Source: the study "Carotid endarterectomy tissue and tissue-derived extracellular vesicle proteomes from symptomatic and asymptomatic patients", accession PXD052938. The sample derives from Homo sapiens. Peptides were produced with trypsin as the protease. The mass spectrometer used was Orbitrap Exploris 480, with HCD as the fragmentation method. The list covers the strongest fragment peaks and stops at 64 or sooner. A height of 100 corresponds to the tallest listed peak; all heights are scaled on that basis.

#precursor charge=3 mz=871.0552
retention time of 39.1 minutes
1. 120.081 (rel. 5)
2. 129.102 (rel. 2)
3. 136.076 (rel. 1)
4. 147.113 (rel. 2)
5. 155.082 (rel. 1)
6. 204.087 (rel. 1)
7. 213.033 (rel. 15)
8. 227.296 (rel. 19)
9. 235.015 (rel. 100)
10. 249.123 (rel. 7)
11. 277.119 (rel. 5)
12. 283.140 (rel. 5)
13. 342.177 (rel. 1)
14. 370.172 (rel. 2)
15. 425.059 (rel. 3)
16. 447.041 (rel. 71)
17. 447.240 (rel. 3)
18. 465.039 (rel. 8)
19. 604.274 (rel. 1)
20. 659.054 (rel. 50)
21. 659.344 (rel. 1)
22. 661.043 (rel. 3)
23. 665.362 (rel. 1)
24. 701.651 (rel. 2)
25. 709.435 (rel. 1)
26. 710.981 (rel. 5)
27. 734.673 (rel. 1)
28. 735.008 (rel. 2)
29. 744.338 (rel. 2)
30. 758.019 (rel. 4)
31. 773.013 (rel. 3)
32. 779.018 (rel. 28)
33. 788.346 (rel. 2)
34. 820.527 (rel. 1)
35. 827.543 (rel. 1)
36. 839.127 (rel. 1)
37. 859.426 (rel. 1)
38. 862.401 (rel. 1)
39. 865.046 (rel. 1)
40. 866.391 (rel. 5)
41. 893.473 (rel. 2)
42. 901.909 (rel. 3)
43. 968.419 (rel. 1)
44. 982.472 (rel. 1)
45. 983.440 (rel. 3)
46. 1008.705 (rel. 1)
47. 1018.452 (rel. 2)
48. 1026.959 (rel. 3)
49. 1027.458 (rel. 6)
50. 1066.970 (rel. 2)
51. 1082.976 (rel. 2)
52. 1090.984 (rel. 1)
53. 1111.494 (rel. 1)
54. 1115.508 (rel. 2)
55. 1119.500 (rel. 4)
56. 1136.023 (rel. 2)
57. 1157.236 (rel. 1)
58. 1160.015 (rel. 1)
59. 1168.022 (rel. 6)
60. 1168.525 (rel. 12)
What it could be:
1) FEPGQSYAGVVQYSHSQM[Oxidation]QEHVS, probability 90%
Modified residues: oxidation on M18 | Calculated mass: 2610.1445 Da | Error: -0.3 ppm | Bonds covered: 9 of 22 | From protein: Collagen alpha-1(VI) chain (COL6A1, P12109) | Taxon: Homo sapiens | Precursor neutral mass: 2610.144 Da | Cleavage: one end was not made by the enzyme
Explained peaks: 342.177: y3, 788.346: y13^2, 866.391: y15^2, 901.909: y16^2, 983.440: y17^2, 1026.959: y18^2, 1090.984: y19^2, 1119.500: y20^2, 1168.022: y21^2, 779.018: y21^3, 277.119: b2, 1136.023: y21-CH4SO^2, 249.123: a2, 865.046: prec-H2O^3, 120.081: imm(F), 136.076: imm(Y), 1027.458: y18^2+i, 1168.525: y21^2+i